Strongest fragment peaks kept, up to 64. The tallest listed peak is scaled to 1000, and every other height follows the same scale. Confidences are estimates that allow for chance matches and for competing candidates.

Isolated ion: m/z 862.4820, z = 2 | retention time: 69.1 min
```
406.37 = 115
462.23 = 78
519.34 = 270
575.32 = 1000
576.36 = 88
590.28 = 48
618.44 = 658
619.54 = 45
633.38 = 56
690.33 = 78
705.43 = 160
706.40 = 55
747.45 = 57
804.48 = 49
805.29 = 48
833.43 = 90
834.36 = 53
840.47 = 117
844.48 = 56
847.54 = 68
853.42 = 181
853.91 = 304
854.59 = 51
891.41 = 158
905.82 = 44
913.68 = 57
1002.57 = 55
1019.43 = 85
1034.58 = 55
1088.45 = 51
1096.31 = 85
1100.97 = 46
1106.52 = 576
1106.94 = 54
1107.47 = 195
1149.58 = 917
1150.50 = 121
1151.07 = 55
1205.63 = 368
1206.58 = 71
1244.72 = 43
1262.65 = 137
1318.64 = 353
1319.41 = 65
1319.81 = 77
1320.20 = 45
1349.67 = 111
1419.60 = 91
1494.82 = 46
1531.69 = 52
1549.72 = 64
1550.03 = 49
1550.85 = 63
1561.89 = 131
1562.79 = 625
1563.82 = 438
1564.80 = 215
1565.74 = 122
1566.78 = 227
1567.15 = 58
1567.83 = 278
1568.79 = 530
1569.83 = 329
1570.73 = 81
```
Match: (tmtpro)-TLVSQSNDLSSLR
Match confidence: high, 99%
Precursor mass error: +3.4 ppm | Backbone bonds with an ion: 11 of 12 | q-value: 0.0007
Ions assigned: 406.37: b1+; 462.23: y4+; 519.34: b2+; 575.32: y5+; 576.36: y5+ isotope; 590.28: a3+; 618.44: b3+; 619.54: b3+ isotope; 690.33: y6+; 705.43: b4+; 706.40: b4+ isotope; 804.48: y7+; 833.43: b5+; 834.36: b5+ isotope; 853.91: precursor-H2O++; 891.41: y8+; 1002.57: y9-NH3+; 1019.43: y9+; 1034.58: b7+; 1088.45: y10-H2O+; 1106.52: y10+; 1149.58: b8+; 1150.50: b8+ isotope; 1205.63: y11+; 1206.58: y11+ isotope; 1244.72: b9-H2O+; 1262.65: b9+; 1318.64: y12+; 1349.67: b10+; 1549.72: b12+

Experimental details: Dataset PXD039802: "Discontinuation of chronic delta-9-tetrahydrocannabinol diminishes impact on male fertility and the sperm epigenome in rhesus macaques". The analysed material came from Macaca mulatta. Sample details: run type: fraction series; material: seminal fluid; mixed conditions: pre-THC, moderate THC, heavy THC and post-discontinuation samples plus pooled reference. The peptides result from digestion with trypsin. Instrument of acquisition: Orbitrap Fusion. Fragment tolerance: 0.5 m/z.